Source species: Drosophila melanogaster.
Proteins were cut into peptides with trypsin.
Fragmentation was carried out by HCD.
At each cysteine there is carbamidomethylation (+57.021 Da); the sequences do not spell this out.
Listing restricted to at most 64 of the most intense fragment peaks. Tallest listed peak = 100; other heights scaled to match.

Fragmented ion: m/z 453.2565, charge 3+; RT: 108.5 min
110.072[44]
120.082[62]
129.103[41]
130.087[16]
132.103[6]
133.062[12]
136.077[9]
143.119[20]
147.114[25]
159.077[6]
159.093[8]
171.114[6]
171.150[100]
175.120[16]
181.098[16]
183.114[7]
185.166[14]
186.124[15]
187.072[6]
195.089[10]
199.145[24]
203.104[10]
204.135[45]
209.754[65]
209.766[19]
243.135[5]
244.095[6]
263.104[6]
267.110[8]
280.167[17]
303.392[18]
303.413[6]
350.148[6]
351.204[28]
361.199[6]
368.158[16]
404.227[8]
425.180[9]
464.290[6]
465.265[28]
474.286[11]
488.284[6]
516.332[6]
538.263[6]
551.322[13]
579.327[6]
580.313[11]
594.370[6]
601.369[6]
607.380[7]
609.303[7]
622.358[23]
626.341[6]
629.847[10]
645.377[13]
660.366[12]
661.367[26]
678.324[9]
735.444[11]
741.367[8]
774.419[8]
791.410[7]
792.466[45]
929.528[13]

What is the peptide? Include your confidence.
#1 VVTEHGIASLFGK 99%

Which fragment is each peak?
147.114: y1; 204.135: y2; 351.204: y3; 464.290: y4; 551.322: y5; 622.358: y6; 735.444: y7; 792.466: y8; 929.528: y9; 465.265: y9^2; 580.313: y11^2; 629.847: y12^2; 199.145: b2; 404.227: b8^2; 129.103: y1-H2O; 130.087: y1-NH3; 186.124: y2-H2O; 171.150: a2; 143.119: internal GI-CO; 159.077: internal AS; 171.114: internal GI; 195.089: internal HG; 267.110: internal EH; 350.148: internal TEH-H2O; 368.158: internal TEH; 425.180: internal TEHG; 110.072: Imm-H; 120.082: Imm-F

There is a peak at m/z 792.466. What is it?
m/z 792.466: y8, the last 8 residues (GIASLFGK), charge 1+.

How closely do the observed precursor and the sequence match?
The calculated m/z is 453.2540, so the error is +5.5 ppm.

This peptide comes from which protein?
GM14349p (anon-WO0153538.36, Q9VAC1), residues 429 to 441.